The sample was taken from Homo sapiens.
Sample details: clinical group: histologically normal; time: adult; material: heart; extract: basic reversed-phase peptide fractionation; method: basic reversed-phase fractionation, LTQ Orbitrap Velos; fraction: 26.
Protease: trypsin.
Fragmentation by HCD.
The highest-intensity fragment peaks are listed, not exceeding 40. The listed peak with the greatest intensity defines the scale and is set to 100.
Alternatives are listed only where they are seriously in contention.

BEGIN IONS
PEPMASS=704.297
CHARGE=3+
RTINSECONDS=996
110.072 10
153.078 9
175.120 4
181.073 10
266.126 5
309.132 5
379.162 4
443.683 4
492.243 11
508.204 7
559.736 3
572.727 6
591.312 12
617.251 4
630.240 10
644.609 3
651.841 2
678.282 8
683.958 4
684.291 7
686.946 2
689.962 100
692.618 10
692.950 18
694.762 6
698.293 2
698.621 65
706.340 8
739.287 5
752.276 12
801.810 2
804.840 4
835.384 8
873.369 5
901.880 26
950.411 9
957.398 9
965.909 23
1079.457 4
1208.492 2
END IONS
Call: [Carbamyl]-HQGHRDEEEDEDVSTER (secure, 99%)
Calculated mass: 2109.8584 Da
Bonds covered: 12 of 16
Source protein: Sarcoplasmic reticulum histidine-rich calcium-binding protein (HRC, P23327)
Precursor neutral mass: 2109.869 Da
What each peak is: 175.120 (y1+); 492.243 (y4+); 591.312 (y5+); 706.340 (y6+); 835.384 (y7+); 950.411 (y8+); 1079.457 (y9+); 1208.492 (y10+); 804.840 (y13++); 873.369 (y14++); 901.880 (y15++); 965.909 (y16++); 181.073 (b1+); 309.132 (b2+); 957.398 (y16-NH3++); 379.162 (b6-NH3++); 443.683 (b7-NH3++); 508.204 (b8-NH3++); 572.727 (b9-NH3++); 630.240 (b10-NH3++); 694.762 (b11-NH3++); 752.276 (b12-NH3++); 801.810 (b13-NH3++); 153.078 (a1+); 698.293 (p-H2O+++); 698.621 (p-NH3+++); 110.072 (immonium H)